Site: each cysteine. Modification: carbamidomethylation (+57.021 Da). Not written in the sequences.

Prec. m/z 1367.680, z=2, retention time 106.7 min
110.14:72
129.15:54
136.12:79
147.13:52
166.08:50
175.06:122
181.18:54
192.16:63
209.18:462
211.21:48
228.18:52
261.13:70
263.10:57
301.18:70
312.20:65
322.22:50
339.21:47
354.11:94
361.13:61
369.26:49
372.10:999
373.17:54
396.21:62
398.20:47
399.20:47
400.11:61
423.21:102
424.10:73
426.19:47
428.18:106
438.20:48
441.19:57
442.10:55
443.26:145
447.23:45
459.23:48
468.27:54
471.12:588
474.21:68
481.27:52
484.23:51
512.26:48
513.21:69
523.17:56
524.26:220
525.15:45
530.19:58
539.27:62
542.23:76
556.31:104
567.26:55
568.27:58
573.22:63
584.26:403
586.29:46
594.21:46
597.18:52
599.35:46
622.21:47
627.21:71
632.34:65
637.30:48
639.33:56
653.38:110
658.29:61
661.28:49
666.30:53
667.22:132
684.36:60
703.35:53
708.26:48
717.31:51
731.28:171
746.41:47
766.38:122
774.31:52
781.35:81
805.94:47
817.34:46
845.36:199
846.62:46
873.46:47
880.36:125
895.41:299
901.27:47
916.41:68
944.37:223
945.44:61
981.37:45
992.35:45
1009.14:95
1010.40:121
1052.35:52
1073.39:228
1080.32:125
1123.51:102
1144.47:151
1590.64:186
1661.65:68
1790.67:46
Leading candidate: AHYVLM[+15.9949]NVEAPQE[+14.0157]VIDELETTFR [85%]
Chemical formula: C121H188N30O40S | Matched intensity: 58% | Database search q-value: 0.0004 | Neutral mass: 2733.345 Da | Order not fixed by the main ion series: A1-H2, P11-V14
Fragment ions:
175.06 y1
322.22 y2
423.21 y3
524.26 y4
653.38 y5
766.38 y6
895.41 y7
1010.40 y8
1123.51 y9
1590.64 y13
209.18 b2
372.10 b3
471.12 b4
584.26 b5
731.28 b6
845.36 b7
944.37 b8
1073.39 b9
1144.47 b10
992.35 y8-H2O
354.11 b3-H2O
181.18 a2
443.26 a4
556.31 a5
703.35 a6
817.34 a7
916.41 a8
110.14 immonium H
136.12 immonium Y
373.17 b3 iso1
525.15 y4 iso1

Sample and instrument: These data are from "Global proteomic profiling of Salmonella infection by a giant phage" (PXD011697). Source organism: Salmonella phage SPN3US. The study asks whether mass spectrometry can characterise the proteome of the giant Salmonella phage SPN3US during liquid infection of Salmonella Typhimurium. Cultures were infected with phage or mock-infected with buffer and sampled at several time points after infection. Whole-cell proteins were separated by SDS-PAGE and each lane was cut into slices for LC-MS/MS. Recorded for this sample: material: cells; medium: M9CA medium with glucose. The proteins underwent trypsin digestion. Acquired on Orbitrap Fusion Lumos. Fragment masses are of low resolution, good to about 0.5 m/z.